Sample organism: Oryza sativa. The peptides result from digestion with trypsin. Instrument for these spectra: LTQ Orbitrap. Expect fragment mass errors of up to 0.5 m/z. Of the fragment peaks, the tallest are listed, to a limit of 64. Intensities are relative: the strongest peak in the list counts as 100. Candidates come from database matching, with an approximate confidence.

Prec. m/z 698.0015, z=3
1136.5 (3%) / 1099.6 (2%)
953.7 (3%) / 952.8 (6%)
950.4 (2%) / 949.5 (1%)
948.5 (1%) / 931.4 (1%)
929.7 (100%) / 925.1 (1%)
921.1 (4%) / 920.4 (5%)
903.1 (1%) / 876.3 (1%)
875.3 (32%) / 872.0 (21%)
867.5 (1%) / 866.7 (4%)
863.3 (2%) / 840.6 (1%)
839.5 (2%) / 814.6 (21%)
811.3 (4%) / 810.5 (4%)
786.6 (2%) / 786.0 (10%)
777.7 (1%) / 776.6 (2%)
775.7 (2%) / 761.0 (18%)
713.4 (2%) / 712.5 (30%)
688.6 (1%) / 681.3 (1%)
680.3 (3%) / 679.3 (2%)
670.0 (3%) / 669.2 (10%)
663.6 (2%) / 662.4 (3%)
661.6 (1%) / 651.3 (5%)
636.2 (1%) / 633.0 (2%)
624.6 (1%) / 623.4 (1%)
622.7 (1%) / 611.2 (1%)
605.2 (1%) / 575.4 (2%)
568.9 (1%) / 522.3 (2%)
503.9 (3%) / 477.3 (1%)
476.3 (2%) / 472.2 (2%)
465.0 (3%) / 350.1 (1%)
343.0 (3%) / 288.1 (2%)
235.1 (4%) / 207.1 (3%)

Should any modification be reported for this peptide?
No modifications to list.

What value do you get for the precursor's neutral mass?
Computed: 2090.983 Da. Method: (m/z − 1.00728) × 3.

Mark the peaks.
a2: 207.1
b2: 235.1
y2: 288.1
b4: 465.0
b6-H2O: 651.3
b6: 669.2
y12(2+): 712.5
y13(2+): 786.0
y14(2+): 814.6
y15(2+): 872.0
y16(2+): 929.7
y9: 1099.6

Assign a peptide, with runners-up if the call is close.
SFDDGFPNLFINNAHDIR
Confidence in the match: 99%

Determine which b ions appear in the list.
b2, b4 and b6.

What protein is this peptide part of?
Ribose-phosphate pyrophosphokinase 4 (Os02g0714600, Q6ZFT5), residues 46 to 63.